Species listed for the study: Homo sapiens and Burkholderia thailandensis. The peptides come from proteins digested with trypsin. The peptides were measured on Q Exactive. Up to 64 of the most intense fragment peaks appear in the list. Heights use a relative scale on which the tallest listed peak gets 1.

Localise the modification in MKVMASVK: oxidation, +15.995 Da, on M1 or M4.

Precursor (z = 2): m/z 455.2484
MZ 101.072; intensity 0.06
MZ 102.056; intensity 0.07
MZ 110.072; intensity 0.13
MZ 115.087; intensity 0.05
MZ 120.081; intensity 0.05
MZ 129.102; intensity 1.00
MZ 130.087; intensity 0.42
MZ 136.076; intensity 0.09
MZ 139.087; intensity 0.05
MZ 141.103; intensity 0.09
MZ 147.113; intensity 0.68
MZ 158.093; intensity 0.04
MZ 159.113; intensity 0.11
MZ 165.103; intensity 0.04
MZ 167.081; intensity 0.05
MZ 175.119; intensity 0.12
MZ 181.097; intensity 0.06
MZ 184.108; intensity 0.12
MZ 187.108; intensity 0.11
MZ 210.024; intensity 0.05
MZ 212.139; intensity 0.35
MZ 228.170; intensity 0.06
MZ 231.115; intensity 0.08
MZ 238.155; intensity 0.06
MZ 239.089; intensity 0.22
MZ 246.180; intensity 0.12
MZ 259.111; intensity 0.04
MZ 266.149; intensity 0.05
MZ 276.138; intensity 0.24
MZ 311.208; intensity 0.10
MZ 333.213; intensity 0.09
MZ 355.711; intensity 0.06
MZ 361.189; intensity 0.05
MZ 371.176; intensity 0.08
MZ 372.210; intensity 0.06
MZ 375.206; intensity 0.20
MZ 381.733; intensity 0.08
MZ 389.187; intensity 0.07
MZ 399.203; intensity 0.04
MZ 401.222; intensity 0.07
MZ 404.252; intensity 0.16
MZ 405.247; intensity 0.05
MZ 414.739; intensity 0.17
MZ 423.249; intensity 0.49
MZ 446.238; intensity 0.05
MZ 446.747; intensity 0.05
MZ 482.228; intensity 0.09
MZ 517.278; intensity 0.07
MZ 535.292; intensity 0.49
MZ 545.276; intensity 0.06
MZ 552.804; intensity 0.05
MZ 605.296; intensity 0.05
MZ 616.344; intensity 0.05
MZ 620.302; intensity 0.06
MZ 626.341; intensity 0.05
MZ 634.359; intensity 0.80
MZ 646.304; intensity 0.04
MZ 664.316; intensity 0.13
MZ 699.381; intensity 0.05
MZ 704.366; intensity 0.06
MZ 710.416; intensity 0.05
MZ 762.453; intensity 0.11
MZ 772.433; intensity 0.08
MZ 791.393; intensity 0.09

M1 fits b2 at 276.138, y5 at 535.292 and y6 at 634.359; the alternative, M4, fails to. Position of the modification: M1. Written out: M[Oxidation]KVMASVK.

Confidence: 0.99
Marked peaks:
y1-H2O	129.102
y1-NH3	130.087
y1	147.113
int. SV-CO	159.113
int. SV	187.108
b2-CH4SO	212.139
y2-H2O	228.170
int. VM	231.115
y2	246.180
b2-NH3	259.111
b2	276.138
b3-CH4SO	311.208
y3	333.213
b3	375.206
y7^2	381.733
int. VMAS	389.187
y4	404.252
precursor-CH4SO^2	423.249
y5-H2O	517.278
y5	535.292
y6-H2O	616.344
y6	634.359
b6-H2O	646.304
b6	664.316
b7-CH4SO	699.381
y7	762.453